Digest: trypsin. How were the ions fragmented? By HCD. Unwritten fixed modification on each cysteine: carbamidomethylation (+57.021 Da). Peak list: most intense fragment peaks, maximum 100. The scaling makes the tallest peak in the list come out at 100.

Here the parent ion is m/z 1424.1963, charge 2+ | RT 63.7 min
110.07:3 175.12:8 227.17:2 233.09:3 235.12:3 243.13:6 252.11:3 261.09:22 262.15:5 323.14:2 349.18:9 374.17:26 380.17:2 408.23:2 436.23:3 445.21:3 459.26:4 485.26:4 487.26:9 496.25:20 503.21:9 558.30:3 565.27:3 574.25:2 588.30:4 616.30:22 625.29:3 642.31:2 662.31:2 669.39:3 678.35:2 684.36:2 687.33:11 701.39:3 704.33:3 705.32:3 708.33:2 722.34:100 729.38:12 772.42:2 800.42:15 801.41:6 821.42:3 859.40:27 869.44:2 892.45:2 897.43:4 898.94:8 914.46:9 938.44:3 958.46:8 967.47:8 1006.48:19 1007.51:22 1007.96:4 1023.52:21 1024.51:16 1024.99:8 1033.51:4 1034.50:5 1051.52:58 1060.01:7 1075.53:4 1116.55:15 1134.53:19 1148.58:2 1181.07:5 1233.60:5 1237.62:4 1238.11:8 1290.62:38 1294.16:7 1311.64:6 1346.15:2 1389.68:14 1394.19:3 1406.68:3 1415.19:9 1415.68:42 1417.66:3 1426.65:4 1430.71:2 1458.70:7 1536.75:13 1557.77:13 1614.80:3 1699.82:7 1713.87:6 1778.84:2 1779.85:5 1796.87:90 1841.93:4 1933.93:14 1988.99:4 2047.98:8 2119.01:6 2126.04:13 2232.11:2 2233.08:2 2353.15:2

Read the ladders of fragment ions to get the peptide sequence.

Given a precursor m/z of 1424.1963 and a charge of 2+, the neutral mass equals 2846.378 Da.

With water plus a proton (19.018) as the starting point, the y ladder from the C-terminus reads:
y1 175.12: +156.10 = R
y2 262.15: +87.03 = S
y3 349.18: +87.03 = S
y4 496.25: +147.07 = F
y5 625.29: +129.04 = E
y6 722.34: +97.05 = P
y7 859.40: +137.06 = H
y9 1134.53: +275.13 = tentatively F + Q, or K + M(+15.99), order unknown
y10 1233.60: +99.07 = V
y11 1290.62: +57.02 = G
y12 1389.68: +99.06 = V
y13 1536.75: +147.07 = F
y14 1699.82: +163.07 = Y
y15 1796.87: +97.05 = P
y16 1933.93: +137.06 = H
y17 2047.98: +114.05 = N
y18 2119.01: +71.03 = A
Gap from the last y ion to MH+: 728.38 = an unassigned stretch

b series read N-terminus first; origin at a proton (1.007):
b2 261.09: +260.08 = tentatively E + M, order unknown
b3 374.17: +113.08 = L/I
b4 487.26: +113.09 = L/I
b5 616.30: +129.04 = E
b6 729.38: +113.08 = L/I
b7 800.42: +71.04 = A
b8 914.46: +114.04 = N
b9 1051.52: +137.06 = H
b10 1148.58: +97.06 = P
b11 1311.64: +163.06 = Y
b12 1458.70: +147.06 = F
b13 1557.77: +99.07 = V
b14 1614.80: +57.03 = G
b15 1713.87: +99.07 = V
b16 1841.93: +128.06 = Q
b17 1988.99: +147.06 = F
b18 2126.04: +137.05 = H

These singly charged ions give only part of the sequence: [gap 260.08]LLELANHPYFVGVQFHPEFSSR. Read L as L or I.

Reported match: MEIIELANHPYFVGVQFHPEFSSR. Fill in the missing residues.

ME weighs 260.083, for the gap of 260.08.
Total: 2846.385 Da calculated, 2846.378 Da from the precursor.

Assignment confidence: near certain, 99%
Fragment matches:
722.34  y(6)
1796.87  y(15)
1051.52  b(9)
1415.68  prec-NH3^2
1290.62  y(11)
859.40  y(7)
374.17  b(3)
261.09  b(2)
616.30  b(5)
1023.52  a(9)
496.25  y(4)
1134.53  y(9)
800.42  b(7)
1116.55  y(19)^2
1389.68  y(12)
1933.93  y(16)
1557.77  b(13)
2126.04  b(18)
1536.75  y(13)
729.38  b(6)
349.18  y(3)
487.26  b(4)
914.46  b(8)
1415.19  prec-H2O^2
967.47  y(16)^2
898.94  y(15)^2
958.46  y(16)-H2O^2
2047.98  y(17)
175.12  y(1)
1458.70  b(12)
1060.01  y(18)^2
1294.16  y(22)^2
1699.82  y(14)
2119.01  y(18)
1311.64  b(11)
1713.87  b(15)
243.13  int. EI
1181.07  y(20)^2
1034.50  b(9)-NH3
262.15  y(2)
1779.85  y(15)-NH3
1233.60  y(10)
1988.99  b(17)
897.43  b(8)-NH3
588.30  a(5)
459.26  a(4)
1033.51  b(9)-H2O
485.26  int. EIIE
1841.93  b(16)
110.07  imm(H)
705.32  y(6)-NH3
235.12  int. HP
233.09  a(2)
625.29  y(5)
252.11  int. NH
436.23  int. LANH
704.33  y(6)-H2O
1614.80  b(14)
701.39  a(6)
772.42  a(7)
323.14  int. ANH
1430.71  a(12)
1778.84  y(15)-H2O
1148.58  b(10)
227.17  int. II